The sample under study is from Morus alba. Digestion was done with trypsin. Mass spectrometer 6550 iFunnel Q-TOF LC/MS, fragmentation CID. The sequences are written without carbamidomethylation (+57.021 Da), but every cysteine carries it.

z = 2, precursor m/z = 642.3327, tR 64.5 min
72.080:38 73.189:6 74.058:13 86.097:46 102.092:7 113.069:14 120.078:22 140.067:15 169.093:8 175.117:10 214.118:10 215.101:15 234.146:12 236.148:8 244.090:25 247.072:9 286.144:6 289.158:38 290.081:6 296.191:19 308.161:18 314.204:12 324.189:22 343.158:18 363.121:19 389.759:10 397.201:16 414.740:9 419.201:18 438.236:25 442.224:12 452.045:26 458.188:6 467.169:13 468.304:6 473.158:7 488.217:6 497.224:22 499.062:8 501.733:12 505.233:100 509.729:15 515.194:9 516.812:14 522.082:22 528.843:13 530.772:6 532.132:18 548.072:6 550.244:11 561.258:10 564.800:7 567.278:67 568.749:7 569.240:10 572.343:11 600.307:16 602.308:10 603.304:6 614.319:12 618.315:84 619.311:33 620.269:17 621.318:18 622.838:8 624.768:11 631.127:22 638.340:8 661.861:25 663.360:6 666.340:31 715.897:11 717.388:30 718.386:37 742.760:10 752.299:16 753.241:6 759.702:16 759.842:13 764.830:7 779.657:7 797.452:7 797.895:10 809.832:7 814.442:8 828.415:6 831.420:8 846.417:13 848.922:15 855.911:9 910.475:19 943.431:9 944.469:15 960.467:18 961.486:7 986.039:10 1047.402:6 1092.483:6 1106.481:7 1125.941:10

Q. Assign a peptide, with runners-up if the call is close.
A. (pyro)-QLVNEVISENR
Match confidence: 99%

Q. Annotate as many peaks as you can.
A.
* 72.080 = imm(V)
* 86.097 = imm(L/I)
* 175.117 = y1
* 289.158 = y2
* 296.191 = a3
* 324.189 = b3
* 343.158 = internal VNE
* 438.236 = b4
* 442.224 = internal VNEV
* 505.233 = y4
* 550.244 = b5-17
* 567.278 = b5
* 600.307 = y5-18
* 618.315 = y5
* 666.340 = b6
* 717.388 = y6
* 828.415 = y7-18
* 846.417 = y7
* 943.431 = y8-17
* 960.467 = y8

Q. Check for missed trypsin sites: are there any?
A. Count: 0.

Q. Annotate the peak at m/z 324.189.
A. m/z 324.189 is identified as b3, representing the first 3 residues (QLV), charge 1+.

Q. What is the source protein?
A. Far upstream element-binding protein 2 (L484_019523, W9R3G4, Morus notabilis), residues 293 to 303.